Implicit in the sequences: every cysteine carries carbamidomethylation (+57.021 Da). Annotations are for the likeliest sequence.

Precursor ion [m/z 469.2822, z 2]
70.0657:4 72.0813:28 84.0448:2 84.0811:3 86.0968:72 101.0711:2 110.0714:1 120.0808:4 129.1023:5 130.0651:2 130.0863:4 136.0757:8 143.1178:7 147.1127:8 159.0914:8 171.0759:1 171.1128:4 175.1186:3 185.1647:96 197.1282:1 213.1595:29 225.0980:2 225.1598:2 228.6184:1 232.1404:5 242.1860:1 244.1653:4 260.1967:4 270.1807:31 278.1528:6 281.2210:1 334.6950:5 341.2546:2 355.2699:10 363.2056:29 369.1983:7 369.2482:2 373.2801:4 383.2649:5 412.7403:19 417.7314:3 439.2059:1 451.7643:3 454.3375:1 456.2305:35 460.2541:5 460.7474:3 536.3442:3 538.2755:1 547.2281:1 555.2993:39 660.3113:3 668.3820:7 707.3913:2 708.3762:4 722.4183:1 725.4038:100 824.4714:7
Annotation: 175.1186 is y_1, 232.1404 is y_2, 369.1983 is y_3, 456.2305 is y_4, 228.6184 is y_4++, 555.2993 is y_5, 278.1528 is y_5++, 668.3820 is y_6, 334.6950 is y_6++, 725.4038 is y_7, 363.2056 is y_7++, 824.4714 is y_8, 412.7403 is y_8++, 213.1595 is b_2, 270.1807 is b_3, 383.2649 is b_4, 439.2059 is y_4-NH3, 538.2755 is y_5-NH3, 707.3913 is y_7-H2O, 708.3762 is y_7-NH3, 185.1647 is a_2, 242.1860 is a_3, 355.2699 is a_4, 143.1178 is int(GL-CO), 171.1128 is int(GL), 225.0980 is int(SH), 369.2482 is int(VGLV), 72.0813 is Imm-V, 86.0968 is Imm-L/I, 110.0714 is Imm-H
What it could be:
1) LVGLVSHGR [near certain]
Mods: none; Calculated monoisotopic mass: 936.5505 Da; Intensity explained: 86%; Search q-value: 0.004; Cleavage: one end was not made by the enzyme; Stretches of unproven order: none

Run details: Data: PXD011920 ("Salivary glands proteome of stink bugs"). The sample: material: salivary glands (mature females); extract: soluble protein, trypsin digest. The peptides come from proteins digested with trypsin. Instrument of acquisition: Q Exactive Plus.